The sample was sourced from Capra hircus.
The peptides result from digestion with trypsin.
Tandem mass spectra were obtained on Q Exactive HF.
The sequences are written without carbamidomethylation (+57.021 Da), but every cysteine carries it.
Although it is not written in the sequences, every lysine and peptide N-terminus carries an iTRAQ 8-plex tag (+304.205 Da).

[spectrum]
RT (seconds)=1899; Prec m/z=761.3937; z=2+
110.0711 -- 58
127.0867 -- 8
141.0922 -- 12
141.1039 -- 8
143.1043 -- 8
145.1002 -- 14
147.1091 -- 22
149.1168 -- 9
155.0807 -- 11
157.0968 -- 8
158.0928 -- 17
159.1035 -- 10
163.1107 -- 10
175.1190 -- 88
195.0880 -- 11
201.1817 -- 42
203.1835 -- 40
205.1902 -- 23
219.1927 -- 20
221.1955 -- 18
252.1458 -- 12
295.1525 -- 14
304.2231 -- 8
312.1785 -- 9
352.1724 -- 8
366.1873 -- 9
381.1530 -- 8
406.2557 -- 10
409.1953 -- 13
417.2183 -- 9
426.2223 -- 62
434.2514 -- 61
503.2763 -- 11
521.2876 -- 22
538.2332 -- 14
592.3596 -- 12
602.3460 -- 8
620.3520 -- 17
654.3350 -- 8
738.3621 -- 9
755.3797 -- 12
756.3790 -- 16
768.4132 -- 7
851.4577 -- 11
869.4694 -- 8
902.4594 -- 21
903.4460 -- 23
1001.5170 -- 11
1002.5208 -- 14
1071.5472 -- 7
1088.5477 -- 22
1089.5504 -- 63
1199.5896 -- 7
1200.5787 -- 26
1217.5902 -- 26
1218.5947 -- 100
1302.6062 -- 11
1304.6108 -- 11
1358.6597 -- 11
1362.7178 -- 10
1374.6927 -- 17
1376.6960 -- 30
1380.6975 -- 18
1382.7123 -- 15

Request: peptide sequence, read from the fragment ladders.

Precursor m/z 761.3937 at 2+ works out to 1520.773 Da neutral mass.

We read the y series from the C-terminus, starting from water plus a proton (19.018):
y1 175.1190: +156.1012 = R
y2 312.1785: +137.0595 = H
y(n) 426.2223: +114.0438 = perhaps N, or G + G
y(n) 654.3350: +228.1127 = perhaps D + L/I, or E + V, or M + P (order unknown)
y(n) 755.3797: +101.0447 = T
y(n) 1001.5170: +246.1373 = perhaps F + V (order unknown)
y(n) 1088.5477: +87.0307 = S
The last y ion falls 433.23 short of MH+, which corresponds to E with the terminal +304.21

From a start of one proton (1.007), the b ions read from the N-terminal end:
b1 434.2514: +433.2441 = E with the terminal +304.21
b2 521.2876: +87.0362 = S
b3 620.3520: +99.0644 = V

b 620.3520 plus y 755.3797 differs from the neutral mass plus two protons by 147.06 = F

Putting the steps together: ESVFT<gap 228.1127><gap 114.0438>HR. This is not a full sequence.

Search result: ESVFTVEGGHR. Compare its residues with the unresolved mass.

Gap 228.1127 -> VE (228.111)
Gap 114.0438 -> GG (114.043)
The whole peptide comes to 1520.789 Da, against 1520.773 measured.

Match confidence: 90%
Annotation:
175.1190  y1 +R
312.1785  y2 +H
426.2223  y4 +GG
654.3350  y6 +VE
755.3797  y7 +T
1001.5170  y9 +VF
1088.5477  y10 +S
434.2514  b1 +E
521.2876  b2 +S
620.3520  b3 +V
158.0928  y1-NH3
295.1525  y2-NH3
352.1724  y3-NH3
409.1953  y4-NH3
538.2332  y5-NH3
503.2763  b2-H2O
602.3460  b3-H2O
592.3596  a3
195.0880  internal GH
381.1530  internal EGGH
110.0711  Imm-H